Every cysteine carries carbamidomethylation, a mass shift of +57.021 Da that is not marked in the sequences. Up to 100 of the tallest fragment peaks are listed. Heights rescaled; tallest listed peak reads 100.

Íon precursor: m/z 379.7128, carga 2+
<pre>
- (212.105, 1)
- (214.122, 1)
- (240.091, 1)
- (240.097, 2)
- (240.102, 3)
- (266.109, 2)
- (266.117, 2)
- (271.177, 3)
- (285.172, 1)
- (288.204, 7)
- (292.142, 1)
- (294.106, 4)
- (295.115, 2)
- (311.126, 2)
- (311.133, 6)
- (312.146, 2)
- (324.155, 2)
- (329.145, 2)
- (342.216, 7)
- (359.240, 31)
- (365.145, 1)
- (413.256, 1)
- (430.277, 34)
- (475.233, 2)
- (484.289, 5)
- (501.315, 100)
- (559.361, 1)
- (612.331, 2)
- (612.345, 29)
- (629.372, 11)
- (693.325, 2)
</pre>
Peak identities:
y2 288.204
y3 359.240
y4 430.277
y5 501.315
y6 629.372
b3 329.145
y2-NH3 271.177
y3-NH3 342.216
y5-NH3 484.289
y6-NH3 612.345
b2-H2O 240.097
b3-H2O 311.133
Plausible peptides: {"EQAAAIR": "80%", "EQAAALR": "20%"}

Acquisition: enzyme=trypsin. Acquisition instrument: timsTOF HT.